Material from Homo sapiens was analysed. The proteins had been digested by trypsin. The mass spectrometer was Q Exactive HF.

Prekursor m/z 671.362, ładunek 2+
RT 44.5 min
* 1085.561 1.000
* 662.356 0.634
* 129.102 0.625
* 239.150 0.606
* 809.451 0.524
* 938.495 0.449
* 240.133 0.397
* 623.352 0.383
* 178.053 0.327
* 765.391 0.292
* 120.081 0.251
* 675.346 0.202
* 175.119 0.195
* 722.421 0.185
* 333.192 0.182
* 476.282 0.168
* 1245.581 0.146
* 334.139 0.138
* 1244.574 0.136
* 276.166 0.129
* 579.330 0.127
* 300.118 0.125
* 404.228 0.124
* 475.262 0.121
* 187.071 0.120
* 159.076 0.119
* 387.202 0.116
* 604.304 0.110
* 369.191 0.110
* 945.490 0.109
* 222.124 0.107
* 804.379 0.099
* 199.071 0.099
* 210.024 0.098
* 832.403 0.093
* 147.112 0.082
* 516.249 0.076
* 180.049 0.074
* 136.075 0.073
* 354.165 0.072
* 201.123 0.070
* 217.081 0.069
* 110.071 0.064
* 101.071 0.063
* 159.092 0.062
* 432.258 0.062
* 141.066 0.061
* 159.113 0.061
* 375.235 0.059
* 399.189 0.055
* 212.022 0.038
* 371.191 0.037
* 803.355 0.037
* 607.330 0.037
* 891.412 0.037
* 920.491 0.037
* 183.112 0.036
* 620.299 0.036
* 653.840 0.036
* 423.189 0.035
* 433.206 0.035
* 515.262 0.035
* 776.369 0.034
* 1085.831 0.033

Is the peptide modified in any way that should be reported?
Yes. Modification(s): deamidation on Q4.

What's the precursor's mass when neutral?
Take the m/z, subtract 1.00728, multiply what remains by 2, and you get 1340.709 Da.

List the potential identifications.
QKFQ[+0.9840]SVFTVTR
Assignment confidence: 99%

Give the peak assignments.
{"y1 +R": 175.119, "y2 +T": 276.166, "y3 +V": 375.235, "y4 +T": 476.282, "y5 +F": 623.352, "y6 +V": 722.421, "y7 +S": 809.451, "y8 +Q[+0.9840]": 938.495, "y9 +F": 1085.561, "y10^2 +K": 607.330, "b3 +QKF": 404.228, "b5 +Q[+0.9840]S": 620.299, "y8-H2O": 920.491, "b2-H2O": 239.150, "b2-NH3": 240.133, "b3-NH3": 387.202, "b4-H2O": 515.262, "b4-NH3": 516.249, "a1": 101.071, "p-H2O^2": 662.356, "internal TV-H2O": 183.112, "internal Q[+0.9840]S-H2O": 199.071, "internal TV": 201.123, "internal Q[+0.9840]S": 217.081, "F immonium": 120.081}

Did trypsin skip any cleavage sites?
1, namely after K2.

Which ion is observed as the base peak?
What appears at m/z 1085.561 is y9, namely the last 9 residues (FQSVFTVTR), charge 1+.

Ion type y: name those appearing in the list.
y1, y2, y3, y4, y5, y6, y7, y8, y9 and y10.